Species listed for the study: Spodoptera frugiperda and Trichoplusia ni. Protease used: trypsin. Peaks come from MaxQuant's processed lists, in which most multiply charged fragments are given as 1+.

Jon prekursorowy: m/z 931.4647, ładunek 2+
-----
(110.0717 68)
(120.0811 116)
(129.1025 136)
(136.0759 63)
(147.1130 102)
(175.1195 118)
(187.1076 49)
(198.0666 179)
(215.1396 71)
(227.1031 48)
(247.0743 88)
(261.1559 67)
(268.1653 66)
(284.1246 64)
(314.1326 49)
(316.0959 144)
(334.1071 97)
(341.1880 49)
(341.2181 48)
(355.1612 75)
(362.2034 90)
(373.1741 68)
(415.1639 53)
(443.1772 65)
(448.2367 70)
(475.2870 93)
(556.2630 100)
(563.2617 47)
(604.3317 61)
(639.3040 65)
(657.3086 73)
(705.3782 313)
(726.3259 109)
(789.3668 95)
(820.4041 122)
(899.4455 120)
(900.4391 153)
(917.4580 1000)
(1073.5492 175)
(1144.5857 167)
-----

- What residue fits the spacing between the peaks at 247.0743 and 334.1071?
  The difference is 87.0328, which corresponds to serine (S), residue mass 87.0320.

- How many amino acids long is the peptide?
  Number of residues: 18.

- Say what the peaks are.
  y1+ 147.1130; y2+ 261.1559; y3+ 362.2034; y4+ 475.2870; y5+ 604.3317; y6+ 705.3782; y7+ 820.4041; y8+ 917.4580; y10+ 1073.5492; y11+ 1144.5857; b2+ 247.0743; b3+ 334.1071; y1-H2O+ 129.1025; y8-H2O+ 899.4455; y8-NH3+ 900.4391; b3-H2O+ 316.0959; b4-H2O+ 415.1639; SV internal 187.1076; TL internal 215.1396; PN(deam)T internal 314.1326; LAGV internal 341.2181; DSVA internal 373.1741; PN(deam)TE internal 443.1772; PN(deam)TEL internal 556.2630; PN(deam)TELT internal 657.3086

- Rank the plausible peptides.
  MDSVATLAGVPN(deam)TELTNK, probability 0.98

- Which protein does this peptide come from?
  Probable elongation factor 1-delta isoform X1 (LOC118279562, A0A2H1WYK3, Spodoptera frugiperda), residues 59 to 76.